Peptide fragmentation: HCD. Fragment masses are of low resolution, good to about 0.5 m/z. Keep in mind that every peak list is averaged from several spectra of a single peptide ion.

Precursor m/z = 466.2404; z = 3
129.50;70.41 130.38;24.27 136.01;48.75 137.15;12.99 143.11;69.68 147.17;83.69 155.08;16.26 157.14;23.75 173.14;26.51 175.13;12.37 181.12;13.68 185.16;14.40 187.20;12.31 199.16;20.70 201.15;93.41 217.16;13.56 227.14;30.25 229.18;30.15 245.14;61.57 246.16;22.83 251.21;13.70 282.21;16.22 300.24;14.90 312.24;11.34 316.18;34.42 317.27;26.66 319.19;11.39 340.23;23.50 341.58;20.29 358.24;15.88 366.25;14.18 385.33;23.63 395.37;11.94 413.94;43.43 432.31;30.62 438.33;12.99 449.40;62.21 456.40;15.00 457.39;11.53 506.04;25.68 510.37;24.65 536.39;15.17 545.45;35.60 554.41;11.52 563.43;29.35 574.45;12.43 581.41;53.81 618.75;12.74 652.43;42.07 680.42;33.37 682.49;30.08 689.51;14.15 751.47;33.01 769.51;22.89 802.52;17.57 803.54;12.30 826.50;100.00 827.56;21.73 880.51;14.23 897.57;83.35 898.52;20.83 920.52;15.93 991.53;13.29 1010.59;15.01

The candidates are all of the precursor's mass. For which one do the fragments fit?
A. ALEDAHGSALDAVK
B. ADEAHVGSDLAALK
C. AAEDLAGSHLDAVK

C - AAEDLAGSHLDAVK. Number of matched b and y ions: 9 for A, 10 for B and 17 for C.

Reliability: 0.99
Assignments: 826.50 -> y8 | 147.17 -> y1 | 897.57 -> y9 | 143.11 -> b2 | 449.40 -> y9++ | 413.94 -> y8++ | 545.45 -> y5 | 432.31 -> y4 | 682.49 -> y6 | 563.43 -> y11++ | 317.27 -> y3 | 506.04 -> y10++ | 385.33 -> y7++ | 769.51 -> y7 | 827.56 -> y8 M+1 | 898.52 -> y9 M+1 | 358.24 -> b8++ | 1010.59 -> y10 | 300.24 -> y3-NH3 or y9+++ | 880.51 -> y9-NH3